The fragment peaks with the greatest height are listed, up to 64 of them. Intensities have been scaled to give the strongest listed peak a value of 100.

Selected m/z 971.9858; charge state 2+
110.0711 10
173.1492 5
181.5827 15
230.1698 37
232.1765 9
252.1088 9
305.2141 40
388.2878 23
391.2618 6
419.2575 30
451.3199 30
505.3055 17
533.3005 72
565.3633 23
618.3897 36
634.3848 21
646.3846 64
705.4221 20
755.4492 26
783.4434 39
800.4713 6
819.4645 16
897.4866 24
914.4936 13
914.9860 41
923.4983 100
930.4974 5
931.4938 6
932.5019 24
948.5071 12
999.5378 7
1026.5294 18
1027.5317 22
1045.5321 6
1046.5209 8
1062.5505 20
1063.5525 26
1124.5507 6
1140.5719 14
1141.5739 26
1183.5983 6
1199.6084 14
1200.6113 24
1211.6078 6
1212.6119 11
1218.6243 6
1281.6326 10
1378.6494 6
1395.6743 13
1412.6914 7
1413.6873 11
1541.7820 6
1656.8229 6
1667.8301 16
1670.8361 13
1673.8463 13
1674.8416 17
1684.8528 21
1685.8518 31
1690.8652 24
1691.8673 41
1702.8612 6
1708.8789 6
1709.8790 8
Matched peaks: 451.3199 is y(1) | 565.3633 is y(2) | 419.2575 is b(1) | 533.3005 is b(2) | 646.3846 is b(3) | 783.4434 is b(4) | 897.4866 is b(5) | 1026.5294 is b(6) | 1140.5719 is b(7) | 1211.6078 is b(8) | 634.3848 is y(3)-H3PO4 | 705.4221 is y(4)-H3PO4 | 819.4645 is y(5)-H3PO4 | 948.5071 is y(6)-H3PO4 | 1062.5505 is y(7)-H3PO4 | 1199.6084 is y(8)-H3PO4 | 391.2618 is a(1) | 505.3055 is a(2) | 618.3897 is a(3) | 755.4492 is a(4) | 110.0711 is immonium H | 305.2141 is whole tag | 1027.5317 is b(6) M+1 | 1063.5525 is y(7)-H3PO4 M+1
Interpretation: (tmtpro)-NNLHNENAS(ph)NK(tmtpro) (0.99)
Modifications: a TMTpro tag on the N-terminus, phosphorylation on S9 and a TMTpro tag on K11
Molecular formula: C65[13C]14H130N21[15N]4O29P
Monoisotopic mass: 1941.9555 Da
Intensity explained: 48%
Bonds covered: 10 of 10
Precursor neutral mass: 1941.957 Da

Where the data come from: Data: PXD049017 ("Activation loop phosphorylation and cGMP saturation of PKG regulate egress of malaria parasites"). The sample was obtained from Plasmodium falciparum 3D7. Experimental condition: strain: 3D7; material: schizonts; treatment: compound 2 for 2 h then washout for 15 min; extract: phosphopeptides (SMOAC TiO2 and Fe-NTA), high pH reversed-phase fraction; tmt mix: PKG-GFP control, pkg T695A and pkg T695E lines (rapamycin treated), 3 biological x 2 technical replicates; fraction: 4. The protease used was trypsin. MS/MS on Orbitrap Eclipse, fragmentation by HCD.